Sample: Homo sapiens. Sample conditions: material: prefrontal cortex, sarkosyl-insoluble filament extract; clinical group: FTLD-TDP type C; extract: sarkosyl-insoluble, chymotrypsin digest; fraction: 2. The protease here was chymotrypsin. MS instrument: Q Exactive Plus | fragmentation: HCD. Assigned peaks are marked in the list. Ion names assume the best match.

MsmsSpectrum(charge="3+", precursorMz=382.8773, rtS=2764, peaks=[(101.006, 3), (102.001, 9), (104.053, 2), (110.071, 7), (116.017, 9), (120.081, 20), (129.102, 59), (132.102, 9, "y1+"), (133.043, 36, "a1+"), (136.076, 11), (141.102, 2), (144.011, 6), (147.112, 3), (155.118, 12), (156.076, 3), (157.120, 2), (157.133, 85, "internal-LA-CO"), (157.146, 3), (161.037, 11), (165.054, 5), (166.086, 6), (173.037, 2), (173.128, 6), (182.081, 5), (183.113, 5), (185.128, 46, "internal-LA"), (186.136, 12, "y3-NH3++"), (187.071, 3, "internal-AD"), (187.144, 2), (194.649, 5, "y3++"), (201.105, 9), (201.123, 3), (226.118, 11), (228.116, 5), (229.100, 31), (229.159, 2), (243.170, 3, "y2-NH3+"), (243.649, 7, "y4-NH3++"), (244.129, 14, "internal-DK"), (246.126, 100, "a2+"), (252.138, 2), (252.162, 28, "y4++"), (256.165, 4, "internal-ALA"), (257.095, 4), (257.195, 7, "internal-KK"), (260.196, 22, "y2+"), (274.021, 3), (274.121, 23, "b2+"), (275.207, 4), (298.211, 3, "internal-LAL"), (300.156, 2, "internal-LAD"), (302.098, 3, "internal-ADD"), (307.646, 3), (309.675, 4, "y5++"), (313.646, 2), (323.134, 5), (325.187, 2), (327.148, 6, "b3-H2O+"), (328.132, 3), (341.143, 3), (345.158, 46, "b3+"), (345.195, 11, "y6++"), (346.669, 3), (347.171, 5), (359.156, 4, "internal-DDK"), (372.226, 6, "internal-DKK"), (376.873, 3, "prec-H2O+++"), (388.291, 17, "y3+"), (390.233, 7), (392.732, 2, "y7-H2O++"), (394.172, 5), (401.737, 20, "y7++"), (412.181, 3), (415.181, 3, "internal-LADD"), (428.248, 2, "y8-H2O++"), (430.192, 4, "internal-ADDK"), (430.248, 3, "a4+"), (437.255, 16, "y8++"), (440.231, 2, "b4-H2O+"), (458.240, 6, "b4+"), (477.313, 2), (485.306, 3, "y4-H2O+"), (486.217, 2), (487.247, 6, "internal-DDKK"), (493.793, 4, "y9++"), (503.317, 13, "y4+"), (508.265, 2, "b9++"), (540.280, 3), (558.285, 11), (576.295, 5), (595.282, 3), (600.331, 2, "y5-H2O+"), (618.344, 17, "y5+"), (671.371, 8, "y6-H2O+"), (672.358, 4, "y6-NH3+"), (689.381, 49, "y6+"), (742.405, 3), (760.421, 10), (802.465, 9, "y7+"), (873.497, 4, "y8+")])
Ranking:
1) C[+57.0215]LALADDKKL (prob. 0.99)
PTMs: carbamidomethylation on C1 | Mass error: -1.2 ppm | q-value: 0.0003 | From protein: Core histone macro-H2A.1 (MACROH2A1, O75367) | Precursor neutral mass: 1145.610 Da | Order not shown by the fragments: none